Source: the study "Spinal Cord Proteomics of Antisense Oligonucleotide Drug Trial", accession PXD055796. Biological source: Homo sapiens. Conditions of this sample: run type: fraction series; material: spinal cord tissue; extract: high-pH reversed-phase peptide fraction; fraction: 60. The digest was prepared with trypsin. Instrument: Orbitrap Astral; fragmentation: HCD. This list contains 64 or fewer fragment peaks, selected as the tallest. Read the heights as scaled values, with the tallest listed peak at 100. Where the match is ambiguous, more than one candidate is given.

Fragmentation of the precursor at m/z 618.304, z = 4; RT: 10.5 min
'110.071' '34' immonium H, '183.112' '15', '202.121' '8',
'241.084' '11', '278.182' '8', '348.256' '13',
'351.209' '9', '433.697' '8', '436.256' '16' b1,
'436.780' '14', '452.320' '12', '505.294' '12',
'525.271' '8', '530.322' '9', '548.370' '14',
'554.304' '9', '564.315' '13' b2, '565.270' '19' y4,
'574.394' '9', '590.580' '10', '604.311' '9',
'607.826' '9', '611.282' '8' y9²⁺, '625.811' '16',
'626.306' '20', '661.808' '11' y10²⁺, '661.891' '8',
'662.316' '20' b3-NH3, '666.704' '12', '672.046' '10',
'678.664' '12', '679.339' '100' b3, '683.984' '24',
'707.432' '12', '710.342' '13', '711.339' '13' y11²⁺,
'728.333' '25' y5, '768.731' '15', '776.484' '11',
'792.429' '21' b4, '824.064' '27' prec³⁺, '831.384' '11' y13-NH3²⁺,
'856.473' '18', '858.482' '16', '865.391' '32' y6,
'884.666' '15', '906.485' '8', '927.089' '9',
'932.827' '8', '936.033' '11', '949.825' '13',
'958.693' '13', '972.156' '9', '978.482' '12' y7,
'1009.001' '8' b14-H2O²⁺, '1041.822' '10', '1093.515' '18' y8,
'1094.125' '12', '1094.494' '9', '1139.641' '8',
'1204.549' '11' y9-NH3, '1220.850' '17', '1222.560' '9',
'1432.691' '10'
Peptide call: [TMTpro]-MQDLQEVTQDLHYENFR
ID confidence: very high, 99%
Chemical formula: C101[13C]7H165N27[15N]2O35S
Explained intensity: 43%
Cleavages seen: 12 of 16
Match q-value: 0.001
Taxon: Homo sapiens
Termini: one end was not made by the enzyme
Order taken from the database: Q5-E6, E14-R17